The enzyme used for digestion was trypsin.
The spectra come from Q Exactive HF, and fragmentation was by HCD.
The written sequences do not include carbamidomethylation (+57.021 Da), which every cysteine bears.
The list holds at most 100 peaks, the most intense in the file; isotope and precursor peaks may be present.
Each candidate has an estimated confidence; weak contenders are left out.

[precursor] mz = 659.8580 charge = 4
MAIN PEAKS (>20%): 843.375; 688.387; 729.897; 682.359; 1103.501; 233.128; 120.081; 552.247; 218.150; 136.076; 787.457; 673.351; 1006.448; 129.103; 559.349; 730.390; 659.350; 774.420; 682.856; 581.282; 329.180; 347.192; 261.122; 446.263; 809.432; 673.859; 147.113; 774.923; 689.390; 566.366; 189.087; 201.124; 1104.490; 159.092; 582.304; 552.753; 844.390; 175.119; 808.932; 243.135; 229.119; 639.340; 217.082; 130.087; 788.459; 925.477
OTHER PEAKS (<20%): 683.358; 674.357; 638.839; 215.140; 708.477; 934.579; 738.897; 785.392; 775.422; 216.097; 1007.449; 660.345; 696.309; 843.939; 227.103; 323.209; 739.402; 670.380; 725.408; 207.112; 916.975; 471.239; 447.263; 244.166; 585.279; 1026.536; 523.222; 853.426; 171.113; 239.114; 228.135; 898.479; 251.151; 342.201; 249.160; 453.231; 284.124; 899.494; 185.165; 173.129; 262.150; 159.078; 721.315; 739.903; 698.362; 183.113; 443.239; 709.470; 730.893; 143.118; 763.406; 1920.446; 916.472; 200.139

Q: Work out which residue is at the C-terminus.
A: The residue is lysine (K).

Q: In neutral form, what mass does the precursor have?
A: Neutral mass: 2635.403 Da; formula: (m/z − 1.00728) × 4.

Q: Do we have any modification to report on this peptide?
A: No modification to report.

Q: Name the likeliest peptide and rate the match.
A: YGLHNIQISHLSIASSQVELVEAK (prob. 99%)

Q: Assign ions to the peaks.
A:
y1-18	129.103
y1-17	130.087
imm Y	136.076
int. GL-28	143.118
y1	147.113
int. AS	159.078
int. GL	171.113
y2-18	200.139
y2-17	201.124
int. EL-28	215.140
int. SQ	216.097
y2	218.150
int. NI	228.135
int. VE	229.119
int. EL	243.135
int. LH	251.151
y3-18	329.180
int. VEL	342.201
y3	347.192
a4	443.239
y4	446.263
y4 isotope	447.263
b4	471.239
y5	559.349
b10(2+)	582.304
b5	585.279
b11(2+)	638.839
b11(2+) isotope	639.340
y6-18	670.380
b12-18(2+)	673.351
b12-18(2+) isotope	673.859
b12-18(2+) 2nd isotope	674.357
b12(2+)	682.359
b12(2+) isotope	682.856
b12(2+) 2nd isotope	683.358
y6	688.387
y6 isotope	689.390
b6	698.362
b13-18(2+)	729.897
b13-17(2+)	730.390
b13-17(2+) isotope	730.893
b13(2+)	738.897
b13(2+) isotope	739.402
b13(2+) 2nd isotope	739.903
b14(2+)	774.420
b14(2+) isotope	774.923
b14(2+) 2nd isotope	775.422
y7	787.457
y7 isotope	788.459
b15-18(2+)	808.932
b15-18(2+) isotope	809.432
y8-17	898.479
b17-18(2+)	916.472
b17-17(2+)	916.975
b17(2+)	925.477
b9	1026.536

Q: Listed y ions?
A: y1, y2, y3, y4, y5, y6 and y7.

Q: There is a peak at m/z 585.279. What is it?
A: m/z 585.279 is labelled b5, which refers to the first 5 residues (YGLHN), charge 1+.